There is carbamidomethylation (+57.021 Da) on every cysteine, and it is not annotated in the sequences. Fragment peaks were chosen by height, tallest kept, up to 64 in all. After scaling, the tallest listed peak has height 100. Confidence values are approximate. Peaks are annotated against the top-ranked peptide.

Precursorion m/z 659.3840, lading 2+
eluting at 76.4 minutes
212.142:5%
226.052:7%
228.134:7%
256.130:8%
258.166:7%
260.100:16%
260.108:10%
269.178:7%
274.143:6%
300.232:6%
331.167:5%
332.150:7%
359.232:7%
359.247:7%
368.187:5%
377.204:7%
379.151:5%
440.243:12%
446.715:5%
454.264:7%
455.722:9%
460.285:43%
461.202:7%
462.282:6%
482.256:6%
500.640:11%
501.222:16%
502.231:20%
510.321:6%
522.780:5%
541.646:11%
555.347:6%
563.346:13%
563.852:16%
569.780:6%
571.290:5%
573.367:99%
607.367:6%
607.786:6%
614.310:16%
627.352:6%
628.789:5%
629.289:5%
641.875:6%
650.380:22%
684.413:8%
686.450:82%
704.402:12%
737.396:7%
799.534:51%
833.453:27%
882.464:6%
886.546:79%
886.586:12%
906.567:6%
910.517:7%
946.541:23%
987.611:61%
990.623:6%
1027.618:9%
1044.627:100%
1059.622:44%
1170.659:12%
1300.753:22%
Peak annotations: 359.25 -> y3 | 460.29 -> y4 | 573.37 -> y5 | 686.45 -> y6 | 799.53 -> y7 | 886.59 -> y8 | 987.61 -> y9 | 1044.63 -> y10 | 274.14 -> b3 | 331.17 -> b4 | 555.35 -> y5-H2O | 1027.62 -> y10-NH3 | 563.35 -> y11-H2O^2 | 563.85 -> y11-NH3^2 | 607.37 -> y12-NH3^2 | 256.13 -> b3-H2O | 501.22 -> b6-H2O | 614.31 -> b7-H2O | 650.38 -> parent-H2O^2
ID: SSVGTSLLLTLAR
Certainty: 0.99
Modifications: none
Formula: C57H104N16O19
Theoretical neutral mass: 1316.7664 Da
Matched intensity: 54%
Bond coverage: 8 of 12
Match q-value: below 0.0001
Protein: Transferrin receptor protein 1 (TFRC, A0AAA9U1C1)
Taxon: Bos taurus
Neutral mass: 1316.753 Da
Order not fixed by the main ion series: S1-V3, L11-R13

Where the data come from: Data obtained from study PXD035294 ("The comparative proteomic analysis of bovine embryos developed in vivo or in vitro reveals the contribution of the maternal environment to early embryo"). Taxon: Bos taurus. The study compares the proteome of bovine embryos developed in vivo (recovered from superovulated, inseminated donors) with embryos produced in vitro, to assess the maternal contribution to early development. Pools of 4 grade-1 embryos at five stages (4-6 cell, 8-12 cell, morula, compact morula, blastocyst) were analysed by label-free quantitative nanoLC-MS/MS, with 3-4 pools per origin and stage. Digestion enzyme: trypsin. Instrument = timsTOF.